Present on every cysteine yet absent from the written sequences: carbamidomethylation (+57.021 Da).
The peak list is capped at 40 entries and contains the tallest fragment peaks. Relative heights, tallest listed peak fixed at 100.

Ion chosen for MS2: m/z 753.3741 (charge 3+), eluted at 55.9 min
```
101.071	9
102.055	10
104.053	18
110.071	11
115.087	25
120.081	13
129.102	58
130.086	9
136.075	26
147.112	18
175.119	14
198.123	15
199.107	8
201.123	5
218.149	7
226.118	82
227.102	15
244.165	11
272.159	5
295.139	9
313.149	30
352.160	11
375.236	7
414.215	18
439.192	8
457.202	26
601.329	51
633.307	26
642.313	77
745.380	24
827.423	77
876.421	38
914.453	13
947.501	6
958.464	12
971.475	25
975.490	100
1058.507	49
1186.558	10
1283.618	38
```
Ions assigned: 175.119 is y1; 375.236 is y3; 601.329 is y5; 827.423 is y7; 414.215 is y7 2+; 914.453 is y8; 971.475 is y9; 1058.507 is y10; 1186.558 is y11; 1283.618 is y12; 642.313 is y12 2+; 745.380 is b7; 876.421 is b8; 975.490 is b9; 633.307 is y12-H2O 2+; 226.118 is b2-NH3; 313.149 is b3-NH3; 958.464 is b9-NH3; 199.107 is internal PE-CO; 201.123 is internal SL; 227.102 is internal PE; 457.202 is internal PQSGS; 101.071 is immonium Q; 102.055 is immonium E; 104.053 is immonium M
Match: KNSSQSLMVPQSGSPEPESIR
How sure: 99%
Formula: C93H156N28O35S; Precursor mass error: -0.2 ppm; Explained intensity: 77%; Bond coverage: 11 of 20; Species: Homo sapiens; Neutral mass: 2257.100 Da; Order taken from the database: K1-L7, P15-E16, P17-E18, S19-I20

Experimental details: The sample comes from Homo sapiens. Conditions of this sample: method: strong cation exchange fractionation; extract: strong cation exchange peptide fraction; fraction: SCX fraction 5. Protease used: trypsin. Spectra were acquired by HCD fragmentation.